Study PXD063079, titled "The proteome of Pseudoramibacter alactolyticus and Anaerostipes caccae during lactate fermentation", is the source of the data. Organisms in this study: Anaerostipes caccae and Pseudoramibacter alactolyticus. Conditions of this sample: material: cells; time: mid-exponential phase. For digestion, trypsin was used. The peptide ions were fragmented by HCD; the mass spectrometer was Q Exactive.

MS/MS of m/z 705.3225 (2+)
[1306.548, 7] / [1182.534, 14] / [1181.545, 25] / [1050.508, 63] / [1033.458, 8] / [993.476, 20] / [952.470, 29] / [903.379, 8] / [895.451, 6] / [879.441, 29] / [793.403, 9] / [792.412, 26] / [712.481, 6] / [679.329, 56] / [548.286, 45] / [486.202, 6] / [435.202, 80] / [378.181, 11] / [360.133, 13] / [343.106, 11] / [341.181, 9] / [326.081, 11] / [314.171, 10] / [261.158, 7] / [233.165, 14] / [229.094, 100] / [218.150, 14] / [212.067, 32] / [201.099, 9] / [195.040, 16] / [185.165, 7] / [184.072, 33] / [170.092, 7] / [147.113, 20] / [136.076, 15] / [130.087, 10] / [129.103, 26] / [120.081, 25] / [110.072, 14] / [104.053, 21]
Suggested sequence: NNMGNSLMIGC[+57.0215]AK
ID confidence: 0.99
Other possibilities: n/a
Molecular formula: C55H96N18O19S3; Theoretical neutral mass: 1408.6261 Da; Precursor mass error: +3.1 ppm; Explained intensity: 70%; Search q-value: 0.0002; Source protein: Ornithine carbamoyltransferase (argF, B0M9C8); Residues: 164-176; Protein's organism: Anaerostipes caccae; Measured neutral mass: 1408.630 Da; Residues the ladder does not order: none
Ion assignments:
[1306.548, 7] "?" / [1182.534, 14] "?" / [1181.545, 25] "y11" / [1050.508, 63] "y10" / [1033.458, 8] "?" / [993.476, 20] "y9" / [952.470, 29] "?" / [903.379, 8] "?" / [895.451, 6] "?" / [879.441, 29] "y8" / [793.403, 9] "?" / [792.412, 26] "y7" / [712.481, 6] "?" / [679.329, 56] "y6" / [548.286, 45] "y5" / [486.202, 6] "?" / [435.202, 80] "y4" / [378.181, 11] "y3" / [360.133, 13] "b3" / [343.106, 11] "b3-NH3" / [341.181, 9] "?" / [326.081, 11] "?" / [314.171, 10] "?" / [261.158, 7] "?" / [233.165, 14] "?" / [229.094, 100] "b2" / [218.150, 14] "y2" / [212.067, 32] "b2-NH3" / [201.099, 9] "a2" / [195.040, 16] "?" / [185.165, 7] "?" / [184.072, 33] "?" / [170.092, 7] "?" / [147.113, 20] "y1" / [136.076, 15] "?" / [130.087, 10] "y1-NH3" / [129.103, 26] "y1-H2O" / [120.081, 25] "?" / [110.072, 14] "?" / [104.053, 21] "immonium M"